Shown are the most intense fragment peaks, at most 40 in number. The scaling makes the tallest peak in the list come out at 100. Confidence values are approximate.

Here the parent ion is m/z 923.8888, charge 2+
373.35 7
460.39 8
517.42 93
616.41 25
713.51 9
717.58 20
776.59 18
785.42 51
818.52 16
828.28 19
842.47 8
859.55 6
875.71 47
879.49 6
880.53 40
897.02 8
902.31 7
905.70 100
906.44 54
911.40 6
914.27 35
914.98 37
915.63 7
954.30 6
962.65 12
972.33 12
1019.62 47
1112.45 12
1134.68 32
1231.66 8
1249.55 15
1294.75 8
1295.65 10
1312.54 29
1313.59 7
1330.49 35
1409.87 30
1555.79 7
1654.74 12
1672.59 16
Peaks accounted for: 373.35 -> y_3, 460.39 -> y_4, 517.42 -> y_5, 616.41 -> y_6, 717.58 -> y_7, 776.59 -> y_15-H2O^2, 785.42 -> y_15^2, 818.52 -> y_8, 828.28 -> b_6, 842.47 -> y_16^2, 875.71 -> y_9, 914.98 -> p-H2O^2, 954.30 -> b_8-H2O, 962.65 -> y_10, 972.33 -> b_8, 1019.62 -> y_11, 1112.45 -> b_10-H2O, 1134.68 -> y_12, 1231.66 -> y_13-H2O, 1249.55 -> y_13, 1312.54 -> b_12-H2O, 1330.49 -> b_12, 1409.87 -> y_14, 1555.79 -> b_15-H2O, 1654.74 -> b_16-H2O, 1672.59 -> b_16
Best match: YNC(+57.02)C(+57.02)DDGSGTTVGSVVR, confident
Modifications: carbamidomethylation on C3 and carbamidomethylation on C4
Intensity explained: 67%
Bond coverage: 15 of 16
Protein match: Cleavage factor two protein 2 (CFT2, Q12102)
Taxon: Saccharomyces cerevisiae
Measured neutral mass: 1845.763 Da
Order taken from the database: none

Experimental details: Material from Saccharomyces cerevisiae was analysed. Conditions of this sample: material: mother cells; treatment: alpha-factor synchronization; time: one cell cycle after G1 release; fraction: fraction 2. Protein digestion was performed with trypsin. Note that the instrument was LTQ Orbitrap. The fragment scans are low resolution (about ±0.5 m/z).